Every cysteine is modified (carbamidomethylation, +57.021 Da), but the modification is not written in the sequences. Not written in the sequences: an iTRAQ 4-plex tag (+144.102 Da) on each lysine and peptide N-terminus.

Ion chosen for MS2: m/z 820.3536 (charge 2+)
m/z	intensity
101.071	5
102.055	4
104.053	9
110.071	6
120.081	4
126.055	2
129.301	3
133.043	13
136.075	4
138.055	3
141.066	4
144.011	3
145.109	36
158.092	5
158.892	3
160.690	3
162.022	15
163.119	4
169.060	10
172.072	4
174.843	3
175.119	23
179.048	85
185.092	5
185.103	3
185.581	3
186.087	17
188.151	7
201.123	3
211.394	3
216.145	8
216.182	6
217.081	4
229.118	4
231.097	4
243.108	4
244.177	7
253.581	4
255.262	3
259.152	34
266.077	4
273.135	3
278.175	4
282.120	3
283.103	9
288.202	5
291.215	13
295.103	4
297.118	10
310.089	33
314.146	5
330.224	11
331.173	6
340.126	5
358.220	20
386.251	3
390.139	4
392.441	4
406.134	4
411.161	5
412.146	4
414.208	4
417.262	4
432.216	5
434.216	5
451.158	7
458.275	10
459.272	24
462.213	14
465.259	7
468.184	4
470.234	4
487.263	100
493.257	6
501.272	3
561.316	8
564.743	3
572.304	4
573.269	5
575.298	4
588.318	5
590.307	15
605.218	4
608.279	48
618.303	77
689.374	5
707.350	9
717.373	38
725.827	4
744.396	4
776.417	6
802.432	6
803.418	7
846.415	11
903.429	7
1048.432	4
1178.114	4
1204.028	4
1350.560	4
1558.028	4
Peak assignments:
ion	m/z
y1	179.05
y2	310.09
b1	259.15
b2	358.22
b3	487.26
b4	618.30
b5	717.37
b6	846.42
b7	903.43
b3-17	470.23
a2	330.22
a3	459.27
a4	590.31
a5	689.37
internal QG-28	158.09
internal GN	172.07
internal QG	186.09
internal VE-28	201.12
internal VE	229.12
internal NQ	243.11
internal QGQ	314.15
Imm-Q	101.07
Imm-E	102.06
Imm-M	104.05
Imm-C(cam)	133.04
cleaved tag	145.11
Proposed peptide: NVEMVEGNQGQMC
Probability correct: 0.99
Modifications: only the fixed ones | Molecular formula: C61[13C]3H106N19[15N]O24S3 | Calculated monoisotopic mass: 1638.6922 Da | Error: +0.3 ppm | Explained intensity: 56% | Backbone bonds with an ion: 9 of 12 | Protein's organism: Mus musculus | Order not shown by the fragments: N8-Q11

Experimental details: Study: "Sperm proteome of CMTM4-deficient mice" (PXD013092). The specimen is from Mus musculus. Sample details: material: sperm; itraq mix: Cmtm4 knockout and wild type. Protein cleavage by trypsin. Instrument | Q Exactive.